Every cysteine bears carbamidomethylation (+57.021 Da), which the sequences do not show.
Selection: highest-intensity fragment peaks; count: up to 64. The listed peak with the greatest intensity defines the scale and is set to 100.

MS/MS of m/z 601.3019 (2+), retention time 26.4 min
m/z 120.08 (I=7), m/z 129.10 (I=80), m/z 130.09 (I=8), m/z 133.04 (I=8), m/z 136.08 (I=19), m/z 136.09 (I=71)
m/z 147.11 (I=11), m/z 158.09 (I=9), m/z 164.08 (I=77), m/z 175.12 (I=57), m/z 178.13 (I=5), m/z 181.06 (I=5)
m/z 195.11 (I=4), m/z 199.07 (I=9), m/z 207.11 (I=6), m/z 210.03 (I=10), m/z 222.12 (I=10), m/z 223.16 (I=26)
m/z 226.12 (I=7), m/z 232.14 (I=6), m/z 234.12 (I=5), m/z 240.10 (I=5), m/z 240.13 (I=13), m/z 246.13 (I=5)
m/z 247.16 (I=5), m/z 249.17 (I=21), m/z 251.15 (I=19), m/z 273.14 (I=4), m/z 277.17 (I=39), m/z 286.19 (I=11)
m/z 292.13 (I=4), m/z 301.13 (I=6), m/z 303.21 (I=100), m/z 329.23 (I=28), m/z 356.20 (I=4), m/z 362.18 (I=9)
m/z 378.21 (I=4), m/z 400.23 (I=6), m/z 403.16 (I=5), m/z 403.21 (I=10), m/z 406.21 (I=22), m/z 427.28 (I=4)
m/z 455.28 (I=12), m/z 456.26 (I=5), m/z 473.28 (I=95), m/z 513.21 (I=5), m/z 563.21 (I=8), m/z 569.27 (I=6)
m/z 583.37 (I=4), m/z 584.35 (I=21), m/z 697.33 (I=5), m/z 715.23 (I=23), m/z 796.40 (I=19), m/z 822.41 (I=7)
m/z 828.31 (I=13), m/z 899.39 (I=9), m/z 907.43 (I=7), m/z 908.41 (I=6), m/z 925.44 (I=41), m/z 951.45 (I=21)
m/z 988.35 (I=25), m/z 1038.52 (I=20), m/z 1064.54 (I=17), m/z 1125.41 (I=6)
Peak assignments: 175.12: y1 +R | 303.21: y2 +K | 796.40: y6 | 925.44: y7 +E | 1038.52: y8 +L | 164.08: b1 +(+26)-H | 277.17: b2 +L | 406.21: b3 +E | 569.27: b4 +Y | 697.33: b5 +Q | 899.39: b7 +SD | 158.09: y1-NH3 | 286.19: y2-NH3 | 400.23: y3-H2O | 907.43: y7-H2O | 908.41: y7-NH3 | 136.09: a1 | 249.17: a2 | 378.21: a3 | 292.13: int YQ | 136.08: Y immonium
Assignment: (+26)-HLEYQSDKR
Estimated confidence: 75%
Not ruled out: something else (25%)

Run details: The sample derives from Treponema denticola ATCC 35405. Recorded for this sample: strain: ATCC 35405. The enzyme used for digestion was trypsin. Acquisition details: instrument Q Exactive, fragmentation HCD.